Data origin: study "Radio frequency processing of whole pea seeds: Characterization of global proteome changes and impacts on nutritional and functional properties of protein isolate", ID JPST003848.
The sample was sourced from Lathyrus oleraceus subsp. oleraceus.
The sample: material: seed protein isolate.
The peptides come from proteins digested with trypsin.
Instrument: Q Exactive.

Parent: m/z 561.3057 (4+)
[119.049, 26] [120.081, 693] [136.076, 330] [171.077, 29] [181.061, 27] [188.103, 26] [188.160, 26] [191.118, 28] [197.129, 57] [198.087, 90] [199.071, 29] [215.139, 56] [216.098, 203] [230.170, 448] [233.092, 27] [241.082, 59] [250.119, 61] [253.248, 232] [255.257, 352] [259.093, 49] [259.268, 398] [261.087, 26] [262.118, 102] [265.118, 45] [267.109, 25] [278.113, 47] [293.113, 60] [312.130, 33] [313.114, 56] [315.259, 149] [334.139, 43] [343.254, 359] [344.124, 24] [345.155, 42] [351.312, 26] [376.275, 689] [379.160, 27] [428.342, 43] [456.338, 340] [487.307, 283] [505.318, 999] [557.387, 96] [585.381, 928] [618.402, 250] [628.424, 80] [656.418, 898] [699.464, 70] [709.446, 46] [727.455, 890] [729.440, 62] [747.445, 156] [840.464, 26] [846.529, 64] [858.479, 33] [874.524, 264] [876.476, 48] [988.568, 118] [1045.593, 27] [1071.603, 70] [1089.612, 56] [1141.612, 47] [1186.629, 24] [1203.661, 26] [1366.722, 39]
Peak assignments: 376.275 is y1 +K[TMT6plex], 505.318 is y2 +E, 618.402 is y3 +I, 747.445 is y4 +E, 343.254 is b1 +[TMT6plex]-I, 456.338 is b2 +L, 585.381 is b3 +E, 656.418 is b4 +A, 727.455 is b5 +A, 874.524 is b6 +F, 988.568 is b7 +N, 1089.612 is b8 +T, 1203.661 is b9 +N, 1366.722 is b10 +Y, 487.307 is y2-18, 729.440 is y4-18, 858.479 is y5-18, 709.446 is b5-18, 1071.603 is b8-18, 1186.629 is b9-17, 315.259 is a1, 428.342 is a2, 557.387 is a3, 628.424 is a4, 699.464 is a5, 846.529 is a6, 188.103 is internal-NT-28, 198.087 is internal-NT-18, 216.098 is internal-NT, 241.082 is internal-EE-18, 250.119 is internal-NY-28, 259.093 is internal-EE, 262.118 is internal-FN, 265.118 is internal-YE-28, 278.113 is internal-NY, 293.113 is internal-YE, 379.160 is internal-TNY, 120.081 is Imm-F, 136.076 is Imm-Y, 230.170 is tag ion
Likeliest peptide: [TMT6plex]-ILEAAFNTNYEEIEK[TMT6plex]
Probability correct: 0.99
Competing matches: n/a
Calculated mass: 2241.1935 Da
Peptide ends: one end was not made by the enzyme